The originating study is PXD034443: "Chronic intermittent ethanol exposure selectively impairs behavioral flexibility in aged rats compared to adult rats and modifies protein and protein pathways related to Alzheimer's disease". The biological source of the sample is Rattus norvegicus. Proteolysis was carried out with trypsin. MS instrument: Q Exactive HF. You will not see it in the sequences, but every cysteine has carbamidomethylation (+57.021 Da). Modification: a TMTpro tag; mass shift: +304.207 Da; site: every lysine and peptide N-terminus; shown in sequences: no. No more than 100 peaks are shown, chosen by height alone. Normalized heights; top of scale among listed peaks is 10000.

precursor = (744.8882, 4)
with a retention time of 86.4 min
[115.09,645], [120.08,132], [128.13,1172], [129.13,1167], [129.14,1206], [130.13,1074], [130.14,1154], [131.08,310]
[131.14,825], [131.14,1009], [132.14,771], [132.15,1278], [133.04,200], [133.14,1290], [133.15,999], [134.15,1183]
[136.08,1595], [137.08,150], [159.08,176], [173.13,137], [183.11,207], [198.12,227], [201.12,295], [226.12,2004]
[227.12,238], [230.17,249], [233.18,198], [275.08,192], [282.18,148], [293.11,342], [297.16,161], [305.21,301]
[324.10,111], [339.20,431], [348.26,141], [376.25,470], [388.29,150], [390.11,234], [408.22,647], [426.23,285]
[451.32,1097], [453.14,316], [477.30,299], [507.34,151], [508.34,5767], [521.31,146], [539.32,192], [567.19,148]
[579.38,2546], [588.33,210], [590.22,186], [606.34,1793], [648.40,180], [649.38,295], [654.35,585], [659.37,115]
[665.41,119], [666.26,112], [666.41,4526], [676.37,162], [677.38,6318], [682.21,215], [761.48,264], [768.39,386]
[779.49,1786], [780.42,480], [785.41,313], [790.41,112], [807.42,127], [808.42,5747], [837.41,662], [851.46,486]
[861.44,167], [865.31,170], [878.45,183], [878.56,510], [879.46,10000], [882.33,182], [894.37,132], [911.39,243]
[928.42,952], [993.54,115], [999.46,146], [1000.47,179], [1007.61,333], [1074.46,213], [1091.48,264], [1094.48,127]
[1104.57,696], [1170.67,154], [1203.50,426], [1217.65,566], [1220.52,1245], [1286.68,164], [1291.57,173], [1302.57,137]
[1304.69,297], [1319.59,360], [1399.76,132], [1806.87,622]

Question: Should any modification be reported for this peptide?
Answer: No reportable modification.

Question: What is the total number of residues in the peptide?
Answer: Its length is 22 residues.

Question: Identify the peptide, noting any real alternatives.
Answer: ATEAMAPQLSLDNCYEVLSAGK
Estimated confidence: 0.99
Other possibilities: n/a

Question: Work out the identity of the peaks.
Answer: 451.32 (y1), 508.34 (y2), 579.38 (y3), 666.41 (y4), 779.49 (y5), 878.56 (y6), 1007.61 (y7), 1170.67 (y8), 376.25 (b1), 477.30 (b2), 606.34 (b3), 677.38 (b4), 808.42 (b5), 879.46 (b6), 1104.57 (b8), 1217.65 (b9), 1304.69 (b10), 1806.87 (b14), 648.40 (y4-H2O), 649.38 (y4-NH3), 761.48 (y5-H2O), 588.33 (b3-H2O), 659.37 (b4-H2O), 790.41 (b5-H2O), 861.44 (b6-H2O), 1286.68 (b10-H2O), 1399.76 (b11-H2O), 348.26 (a1), 780.42 (a5), 851.46 (a6), 131.08 (int. SA-CO), 159.08 (int. SA), 173.13 (int. LS-CO), 183.11 (int. LS-H2O), 198.12 (int. PQ-CO), 201.12 (int. LS), 226.12 (int. PQ), 275.08 (int. NC), 293.11 (int. YE), 297.16 (int. APQ), 324.10 (int. CY), 339.20 (int. PQL), 390.11 (int. DNC), 426.23 (int. PQLS), 453.14 (int. CYE), 539.32 (int. PQLSL), 567.19 (int. NCYE), 654.35 (int. PQLSLD), 133.04 (imm(C(cam))), 136.08 (imm(Y)), 305.21 (intact tag), 128.13 (reporter), 129.13 (reporter), 129.14 (reporter), 130.13 (reporter), 130.14 (reporter), 131.14 (reporter), 131.14 (reporter), 132.14 (reporter), 132.15 (reporter), 133.14 (reporter), 133.15 (reporter), 134.15 (reporter), 137.08 (imm(Y) isotope), 227.12 (int. PQ isotope)

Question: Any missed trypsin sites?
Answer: None were missed.